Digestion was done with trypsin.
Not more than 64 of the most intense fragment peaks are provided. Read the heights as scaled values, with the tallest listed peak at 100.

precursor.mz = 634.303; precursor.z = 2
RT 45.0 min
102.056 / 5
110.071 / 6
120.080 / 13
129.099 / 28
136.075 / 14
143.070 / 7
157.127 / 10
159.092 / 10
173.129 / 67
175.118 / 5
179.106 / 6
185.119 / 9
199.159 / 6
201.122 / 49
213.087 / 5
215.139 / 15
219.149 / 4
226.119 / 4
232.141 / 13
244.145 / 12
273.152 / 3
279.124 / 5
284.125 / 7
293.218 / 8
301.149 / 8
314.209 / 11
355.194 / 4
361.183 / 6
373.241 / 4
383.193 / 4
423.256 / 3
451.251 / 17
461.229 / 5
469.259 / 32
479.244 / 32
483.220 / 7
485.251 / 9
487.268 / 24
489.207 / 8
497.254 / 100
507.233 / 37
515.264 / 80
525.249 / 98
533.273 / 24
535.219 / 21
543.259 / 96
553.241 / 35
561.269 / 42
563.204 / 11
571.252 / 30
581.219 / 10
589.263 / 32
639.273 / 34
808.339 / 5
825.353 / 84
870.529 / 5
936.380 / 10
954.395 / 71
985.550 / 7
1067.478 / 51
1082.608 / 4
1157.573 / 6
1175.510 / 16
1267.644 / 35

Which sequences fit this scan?
SLLEWDYEGR
Estimated probability: 99%

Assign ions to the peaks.
175.118 is y1, 232.141 is y2, 361.183 is y3, 639.273 is y5, 825.353 is y6, 954.395 is y7, 1067.478 is y8, 201.122 is b2, 314.209 is b3, 936.380 is y7-H2O, 173.129 is a2, 102.056 is immonium E, 136.075 is immonium Y, 159.092 is immonium W

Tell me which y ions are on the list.
y1, y2, y3, y5, y6, y7 and y8.

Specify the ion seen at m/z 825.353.
It is y6 at m/z 825.353: the last 6 residues (WDYEGR), charge 1+.